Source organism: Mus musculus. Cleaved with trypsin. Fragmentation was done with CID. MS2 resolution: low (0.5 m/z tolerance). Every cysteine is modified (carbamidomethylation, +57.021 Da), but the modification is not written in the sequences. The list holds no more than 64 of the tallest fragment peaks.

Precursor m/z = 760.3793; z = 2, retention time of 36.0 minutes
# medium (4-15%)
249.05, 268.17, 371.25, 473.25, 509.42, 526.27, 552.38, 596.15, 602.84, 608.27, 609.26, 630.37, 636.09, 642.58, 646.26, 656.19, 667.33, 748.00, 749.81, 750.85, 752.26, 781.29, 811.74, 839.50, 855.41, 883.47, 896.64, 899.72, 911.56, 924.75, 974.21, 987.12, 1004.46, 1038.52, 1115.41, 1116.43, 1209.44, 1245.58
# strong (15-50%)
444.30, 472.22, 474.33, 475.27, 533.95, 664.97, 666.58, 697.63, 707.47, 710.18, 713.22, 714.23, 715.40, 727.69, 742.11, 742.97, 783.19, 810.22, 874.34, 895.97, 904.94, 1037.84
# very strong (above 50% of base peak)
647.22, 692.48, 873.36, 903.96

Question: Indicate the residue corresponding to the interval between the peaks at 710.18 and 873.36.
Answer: Delta = 163.18; match: tyrosine (Y) (residue mass 163.06).

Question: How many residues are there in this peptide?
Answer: 12 amino acid residues.

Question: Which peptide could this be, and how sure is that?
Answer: YLQEIYNSNNQK(+6) (98%)

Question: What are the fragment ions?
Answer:
249.05  a2
596.15  y5
647.22  b5
710.18  y6
810.22  b6
873.36  y7
874.34  y7 isotope
1115.41  y9

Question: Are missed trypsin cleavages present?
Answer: None present.

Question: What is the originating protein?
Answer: Fibrinogen gamma chain (Fgg, Q8VCM7), residues 134 to 145.

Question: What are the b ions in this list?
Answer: b5 and b6.

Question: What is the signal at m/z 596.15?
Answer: The annotation at m/z 596.15 is y5, which stands for the last 5 residues (SNNQK), charge 1+.